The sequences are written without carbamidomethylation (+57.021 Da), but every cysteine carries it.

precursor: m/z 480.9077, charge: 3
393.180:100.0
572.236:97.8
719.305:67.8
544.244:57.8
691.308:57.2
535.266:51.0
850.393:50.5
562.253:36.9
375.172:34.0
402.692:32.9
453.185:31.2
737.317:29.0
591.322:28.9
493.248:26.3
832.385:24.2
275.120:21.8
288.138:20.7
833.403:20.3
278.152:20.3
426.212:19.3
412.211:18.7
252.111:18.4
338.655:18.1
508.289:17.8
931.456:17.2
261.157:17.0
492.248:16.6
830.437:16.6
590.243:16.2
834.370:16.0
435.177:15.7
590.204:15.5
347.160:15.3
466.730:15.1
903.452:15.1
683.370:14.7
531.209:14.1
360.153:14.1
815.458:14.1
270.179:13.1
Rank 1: EWHHFLVVN[+0.9840]MK (98%)
Mods: deamidation on N9
Bonds covered: 7 of 10
From protein: Phosphatidylethanolamine-binding protein 1 (PEBP1, P30086)
Protein positions: 83-93
Order not fixed by the main ion series: E1-H3, M10-K11
What each peak is: internal-FL 261.157 | y2 278.152 | a2 288.138 | b5-18^2+ 360.153 | y3 393.180 | b3-18 435.177 | b3 453.185 | y4 492.248 | a4 562.253 | b4-18 572.236 | b4 590.243 | y5 591.322 | b5-18 719.305 | b5 737.317 | b6-18 832.385 | b6 850.393 | b7-18 931.456

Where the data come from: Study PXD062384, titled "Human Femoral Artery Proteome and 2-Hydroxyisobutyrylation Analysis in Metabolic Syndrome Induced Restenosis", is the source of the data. The sample derives from Homo sapiens. Tissue ground in liquid nitrogen, lysed in Triton X-100 buffer with protease inhibitors, acetone precipitated, trypsin digested, reduced and alkylated, desalted on Strata X SPE; Khib peptide enrichment for the modification analysis; timsTOF Pro LC-MS/MS. Proteins were cut into peptides with trypsin. MS instrument: timsTOF Pro. Processing: isotope clusters collapsed and converted to charge 1; other peaks left as measured.